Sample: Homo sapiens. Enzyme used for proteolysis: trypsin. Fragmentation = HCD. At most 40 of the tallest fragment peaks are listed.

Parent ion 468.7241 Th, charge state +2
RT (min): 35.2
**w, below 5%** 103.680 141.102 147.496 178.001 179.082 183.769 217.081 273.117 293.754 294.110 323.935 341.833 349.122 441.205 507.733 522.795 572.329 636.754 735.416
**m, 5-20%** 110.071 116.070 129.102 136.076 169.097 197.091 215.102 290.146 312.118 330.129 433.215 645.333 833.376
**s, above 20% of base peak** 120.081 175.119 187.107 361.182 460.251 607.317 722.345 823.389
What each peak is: y(6) at 722.35, y(5) at 607.32, y(4) at 460.25, y(7) at 823.39, a(2) at 187.11, y(1) at 175.12, F immonium at 120.08, y(3) at 361.18, b(2)-H2O at 197.09, b(2) at 215.10, b(3) at 330.13, b(3)-H2O at 312.12, y(2) at 290.15, int TD at 217.08, y(2)-NH3 at 273.12
Candidate: [+42.0106]-ATDFVADR
Probability: 0.99
Modified residues: acetylation on the N-terminus
Formula: C40H61N11O15
Calculated mass: 935.4349 Da
Matched intensity: 77%
Protein: Isocitrate dehydrogenase [NADP], mitochondrial (IDH2, P48735)
Protein's organism: Homo sapiens
Stretches of unproven order: none